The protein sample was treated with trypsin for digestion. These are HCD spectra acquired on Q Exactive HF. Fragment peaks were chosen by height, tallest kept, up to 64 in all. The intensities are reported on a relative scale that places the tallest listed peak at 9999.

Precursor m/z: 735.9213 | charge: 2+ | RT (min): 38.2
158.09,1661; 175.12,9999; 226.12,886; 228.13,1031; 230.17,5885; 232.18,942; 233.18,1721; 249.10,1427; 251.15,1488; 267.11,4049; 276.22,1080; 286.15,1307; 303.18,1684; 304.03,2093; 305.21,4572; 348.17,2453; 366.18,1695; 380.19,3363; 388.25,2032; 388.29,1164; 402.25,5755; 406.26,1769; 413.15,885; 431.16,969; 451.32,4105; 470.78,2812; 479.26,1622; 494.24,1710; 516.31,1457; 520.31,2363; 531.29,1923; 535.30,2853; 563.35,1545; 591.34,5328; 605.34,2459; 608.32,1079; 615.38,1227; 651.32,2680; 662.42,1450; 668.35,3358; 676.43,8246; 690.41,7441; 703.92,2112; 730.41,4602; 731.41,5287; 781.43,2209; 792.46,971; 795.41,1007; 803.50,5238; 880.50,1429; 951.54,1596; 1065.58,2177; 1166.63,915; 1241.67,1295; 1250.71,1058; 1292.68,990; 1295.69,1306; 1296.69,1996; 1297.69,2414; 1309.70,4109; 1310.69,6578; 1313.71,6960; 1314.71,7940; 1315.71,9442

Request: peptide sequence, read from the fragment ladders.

The uncharged mass of the precursor at m/z 735.9213 (2+) is 1469.828 Da.

y ions: C-terminus first, starting mass water plus a proton (19.018):
y1 175.12: +156.10 = R
y2 303.18: +128.06 = Q
y3 402.25: +99.07 = V
y4 531.29: +129.04 = E
y5 668.35: +137.06 = H
y6 781.43: +113.08 = L/I
y7 880.50: +99.07 = V
y8 951.54: +71.04 = A
y9 1065.58: +114.04 = N
Going from the last y ion to the whole peptide (MH+): 405.26 = T with the terminal +304.21

With a proton (1.007) as the starting point, the b ladder from the N-terminus reads:
b1 406.26: +405.25 = T with the terminal +304.21
b2 520.31: +114.05 = N
b3 591.34: +71.03 = A
b4 690.41: +99.07 = V
b5 803.50: +113.09 = L/I

The spectrum is assigned to [+304.2071]-TNAVIHEVQR, calculated mass 1469.828 Da. The ladders do not distinguish L from I.

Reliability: 99%
What each peak is:
- y1+, 175.12
- b4+, 690.41
- y3+, 402.25
- b3+, 591.34
- b5+, 803.50
- intact tag, 305.21
- IHE internal, 380.19
- y5+, 668.35
- b7++, 535.30
- b6++, 470.78
- y5-NH3+, 651.32
- HEV-H2O internal, 348.17
- b2+, 520.31
- y6+, 781.43
- y9+, 1065.58
- y4+, 531.29
- b1+, 406.26
- HEVQ internal, 494.24
- HEV internal, 366.18
- y2+, 303.18
- y1-NH3+, 158.09
- VIHE internal, 479.26
- y8+, 951.54
- a3+, 563.35
- a4+, 662.42
- y7+, 880.50
- y2-NH3+, 286.15